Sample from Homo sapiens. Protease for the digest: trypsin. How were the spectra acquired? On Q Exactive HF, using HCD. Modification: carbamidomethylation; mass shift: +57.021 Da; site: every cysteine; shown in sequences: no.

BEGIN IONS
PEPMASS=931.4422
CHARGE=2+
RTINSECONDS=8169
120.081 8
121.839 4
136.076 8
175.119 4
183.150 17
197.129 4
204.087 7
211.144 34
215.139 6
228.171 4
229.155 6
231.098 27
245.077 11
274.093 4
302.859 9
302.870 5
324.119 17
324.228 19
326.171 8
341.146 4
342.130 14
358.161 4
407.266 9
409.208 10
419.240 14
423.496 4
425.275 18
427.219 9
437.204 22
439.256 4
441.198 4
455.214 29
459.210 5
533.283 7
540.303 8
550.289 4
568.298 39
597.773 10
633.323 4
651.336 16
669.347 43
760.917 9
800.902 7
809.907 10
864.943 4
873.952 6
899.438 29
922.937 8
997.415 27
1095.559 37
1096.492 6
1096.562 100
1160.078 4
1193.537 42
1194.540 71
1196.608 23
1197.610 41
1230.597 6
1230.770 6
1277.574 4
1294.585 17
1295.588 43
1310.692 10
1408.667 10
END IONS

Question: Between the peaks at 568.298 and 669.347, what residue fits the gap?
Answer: Observed 101.049, residue mass 101.048, matched to threonine (T).

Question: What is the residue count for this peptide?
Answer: Number of residues: 16.

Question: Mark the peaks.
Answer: 175.119: y1 +R, 419.240: y3 +PF, 533.283: y4 +N, 997.415: y8, 1096.492: y9 +V, 1193.537: y10 +P, 1294.585: y11 +T, 245.077: b2 +ED, 342.130: b3 +P, 455.214: b4 +L, 568.298: b5 +L, 669.347: b6 +T, 899.438: y8-H3PO4, 1095.559: y10-H3PO4, 1196.608: y11-H3PO4, 324.119: b3-H2O, 437.204: b4-H2O, 550.289: b5-H2O, 651.336: b6-H2O, 427.219: a4, 540.303: a5, 183.150: internal PL-CO, 197.129: internal PV, 211.144: internal PL, 215.139: internal LT, 324.228: internal PLL, 326.171: internal DPL, 341.146: internal ENP, 425.275: internal PLLT, 439.256: internal DPLL, 120.081: imm(F)

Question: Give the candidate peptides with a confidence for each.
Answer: EDPLLTPVPAS(ph)ENPFR (near certain, 99%)

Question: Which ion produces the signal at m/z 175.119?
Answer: m/z: 175.119 | Ion: y1 | Description: the last residue (R), charge 1+

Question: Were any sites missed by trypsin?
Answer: None were missed.

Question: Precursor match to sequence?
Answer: The m/z should be 931.4402 in theory, so the error is +2.1 ppm.

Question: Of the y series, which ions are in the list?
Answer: y1, y3, y4, y8, y9, y10 and y11.